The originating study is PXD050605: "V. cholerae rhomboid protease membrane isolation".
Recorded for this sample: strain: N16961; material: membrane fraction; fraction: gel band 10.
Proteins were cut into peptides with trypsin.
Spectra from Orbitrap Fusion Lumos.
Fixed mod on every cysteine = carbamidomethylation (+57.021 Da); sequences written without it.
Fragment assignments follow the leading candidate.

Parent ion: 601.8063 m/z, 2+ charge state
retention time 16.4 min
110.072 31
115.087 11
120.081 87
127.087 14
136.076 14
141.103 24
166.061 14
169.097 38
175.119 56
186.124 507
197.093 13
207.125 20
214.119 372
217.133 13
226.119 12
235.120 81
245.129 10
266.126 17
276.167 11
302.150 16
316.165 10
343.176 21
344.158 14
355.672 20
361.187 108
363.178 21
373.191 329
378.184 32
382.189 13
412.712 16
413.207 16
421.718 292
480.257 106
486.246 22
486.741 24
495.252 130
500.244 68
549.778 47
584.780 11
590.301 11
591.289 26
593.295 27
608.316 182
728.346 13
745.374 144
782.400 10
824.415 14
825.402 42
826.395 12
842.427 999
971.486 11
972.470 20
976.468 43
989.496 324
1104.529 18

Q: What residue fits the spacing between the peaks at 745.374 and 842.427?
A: The step is 97.053; proline (P) has residue mass 97.053 and matches it.

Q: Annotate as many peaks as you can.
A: [(175.119, "y1 +R"), (276.167, "y2 +T"), (480.257, "y4 +GF"), (608.316, "y5 +Q"), (745.374, "y6 +H"), (373.191, "y6(2+)"), (842.427, "y7 +P"), (421.718, "y7(2+)"), (989.496, "y8 +F"), (495.252, "y8(2+)"), (214.119, "b2 +NV"), (361.187, "b3 +F"), (590.301, "y5-18"), (591.289, "y5-17"), (728.346, "y6-17"), (824.415, "y7-18"), (825.402, "y7-17"), (412.712, "y7-18(2+)"), (413.207, "y7-17(2+)"), (971.486, "y8-18"), (972.470, "y8-17"), (486.246, "y8-18(2+)"), (486.741, "y8-17(2+)"), (197.093, "b2-17"), (343.176, "b3-18"), (344.158, "b3-17"), (186.124, "a2"), (593.295, "parent-17(2+)"), (207.125, "PH-28 internal"), (217.133, "FP-28 internal"), (235.120, "PH internal"), (245.129, "FP internal"), (266.126, "HQ internal"), (363.178, "PHQ internal"), (382.189, "FPH internal"), (110.072, "immonium H"), (120.081, "immonium F")]

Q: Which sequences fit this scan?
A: NVFPHQGFTR (confidence 99%)

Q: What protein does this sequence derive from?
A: DUF3634 domain-containing protein (VC_1480, Q9KS03), residues 92 to 101.

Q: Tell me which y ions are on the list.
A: y1, y2, y4, y5, y6, y7 and y8.

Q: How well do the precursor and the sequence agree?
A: From the calculated m/z, 601.8069, an error of -1.0 ppm follows.